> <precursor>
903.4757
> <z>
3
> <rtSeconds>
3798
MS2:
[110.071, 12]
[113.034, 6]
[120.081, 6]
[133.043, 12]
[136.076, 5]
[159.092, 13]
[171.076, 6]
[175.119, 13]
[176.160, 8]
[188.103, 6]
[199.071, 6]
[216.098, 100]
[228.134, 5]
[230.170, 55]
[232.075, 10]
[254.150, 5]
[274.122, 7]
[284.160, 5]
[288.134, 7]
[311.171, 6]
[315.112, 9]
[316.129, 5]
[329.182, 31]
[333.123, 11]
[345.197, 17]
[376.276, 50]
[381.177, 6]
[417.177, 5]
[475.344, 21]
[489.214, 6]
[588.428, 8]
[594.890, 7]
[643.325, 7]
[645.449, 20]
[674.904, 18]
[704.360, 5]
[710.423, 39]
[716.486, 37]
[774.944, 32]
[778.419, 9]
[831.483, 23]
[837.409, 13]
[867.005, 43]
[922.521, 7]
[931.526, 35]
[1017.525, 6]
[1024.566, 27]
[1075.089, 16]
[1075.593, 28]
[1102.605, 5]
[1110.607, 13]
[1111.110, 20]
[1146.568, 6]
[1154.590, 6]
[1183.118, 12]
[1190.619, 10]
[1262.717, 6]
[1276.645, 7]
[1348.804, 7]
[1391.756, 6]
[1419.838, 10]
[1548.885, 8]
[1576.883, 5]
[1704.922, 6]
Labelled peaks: 133.04 Imm-C(cam) | 159.09 Imm-W | 188.10 a2 | 199.07 b2-NH3 | 216.10 b2 | 228.13 NL internal | 230.17 whole tag | 232.08 C(cam)A internal | 274.12 LC(cam) internal | 288.13 TW internal | 311.17 b3-H2O | 315.11 C(cam)AT-H2O internal | 316.13 WE internal | 329.18 b3 | 333.12 C(cam)AT internal | 376.28 y1 | 417.18 TWE internal | 475.34 y2 | 489.21 b4 | 588.43 y3 | 594.89 y7(2+) | 645.45 y4 | 674.90 y8(2+) | 704.36 AC(cam)K(tmt)D internal | 710.42 y9(2+) | 716.49 y5 | 774.94 y10(2+) | 831.48 y11(2+) | 867.01 y12(2+) | 922.52 y13-H2O(2+) | 931.53 y13(2+) | 1024.57 y14(2+) | 1075.09 y15(2+) | 1075.59 y15(2+) M+1 | 1110.61 y16(2+) | 1111.11 y16(2+) M+1 | 1190.62 y17(2+) | 1348.80 y8 | 1419.84 y9 | 1548.89 y10
Best match: TNLC(cam)ATWEALEAC(cam)K(tmt)DAGLVK(tmt) [99%]
Mods: carbamidomethylation on C4, carbamidomethylation on C13, a TMT 6/10/11-plex tag on K14 and a TMT 6/10/11-plex tag on K20; Calculated mass: 2707.4079 Da; Precursor error: -1.0 ppm; Bond coverage: 17 of 19; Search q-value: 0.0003; Organism: Mus musculus; Neutral mass: 2707.405 Da; Residues whose order the peaks leave open: T1-N2, K14-D15

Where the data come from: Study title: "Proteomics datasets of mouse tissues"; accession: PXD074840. The analysed material came from Mus musculus. Recorded for this sample: strain: C57BL/6N; sex: male and female mixed in TMT set. Enzyme used for proteolysis: trypsin. These are HCD spectra acquired on Orbitrap Exploris 240.